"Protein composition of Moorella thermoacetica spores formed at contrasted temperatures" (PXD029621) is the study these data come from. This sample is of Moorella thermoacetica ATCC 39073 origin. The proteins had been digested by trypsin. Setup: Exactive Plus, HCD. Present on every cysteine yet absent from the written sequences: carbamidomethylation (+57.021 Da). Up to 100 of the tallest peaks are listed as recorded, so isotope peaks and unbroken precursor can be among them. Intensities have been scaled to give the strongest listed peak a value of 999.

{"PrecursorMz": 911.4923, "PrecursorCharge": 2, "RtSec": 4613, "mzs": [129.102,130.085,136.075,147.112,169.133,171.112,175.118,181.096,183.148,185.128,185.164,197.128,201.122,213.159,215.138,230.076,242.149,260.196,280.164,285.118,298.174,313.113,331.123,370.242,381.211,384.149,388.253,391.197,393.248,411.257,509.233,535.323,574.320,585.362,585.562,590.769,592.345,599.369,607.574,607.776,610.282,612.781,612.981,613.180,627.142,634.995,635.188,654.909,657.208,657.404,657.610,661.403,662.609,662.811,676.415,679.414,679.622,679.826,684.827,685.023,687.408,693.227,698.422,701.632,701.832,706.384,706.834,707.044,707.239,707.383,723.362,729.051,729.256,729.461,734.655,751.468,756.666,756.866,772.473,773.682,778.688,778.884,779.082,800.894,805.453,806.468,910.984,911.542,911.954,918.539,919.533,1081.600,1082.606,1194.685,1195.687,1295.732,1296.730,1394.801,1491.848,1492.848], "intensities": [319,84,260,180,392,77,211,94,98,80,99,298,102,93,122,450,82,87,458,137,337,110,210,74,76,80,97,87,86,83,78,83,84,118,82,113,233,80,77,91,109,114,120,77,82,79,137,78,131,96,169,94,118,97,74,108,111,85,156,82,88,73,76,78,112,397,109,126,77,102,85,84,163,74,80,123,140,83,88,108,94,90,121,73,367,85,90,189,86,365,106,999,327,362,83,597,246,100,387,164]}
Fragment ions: 129.10 = y1-H2O, 130.09 = y1-NH3, 136.08 = Y immonium, 147.11 = y1, 230.08 = b2, 260.20 = y2, 280.16 = TPV-H2O internal, 298.17 = TPV internal, 313.11 = b3-H2O, 331.12 = b3, 370.24 = y3-H2O, 388.25 = y3, 411.26 = PVTI internal, 509.23 = b5-H2O, 535.32 = y4, 574.32 = PVTIY internal, 592.35 = y5, 610.28 = b6-H2O, 687.41 = PVTIYL internal, 706.38 = y6, 723.36 = b7-H2O, 805.45 = y7, 918.54 = y8, 1081.60 = y9, 1082.61 = y9 M+1, 1194.69 = y10, 1195.69 = y10 M+1, 1295.73 = y11, 1296.73 = y11 M+1, 1394.80 = y12, 1491.85 = y13, 1492.85 = y13 M+1
Call: DNTPVTIYLVNGFQLK
Posterior probability: 99%
Modified residues: none; Chemical formula: C84H132N20O25; Precursor mass error: +1.5 ppm; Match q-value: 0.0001; Residues whose order the peaks leave open: D1-N2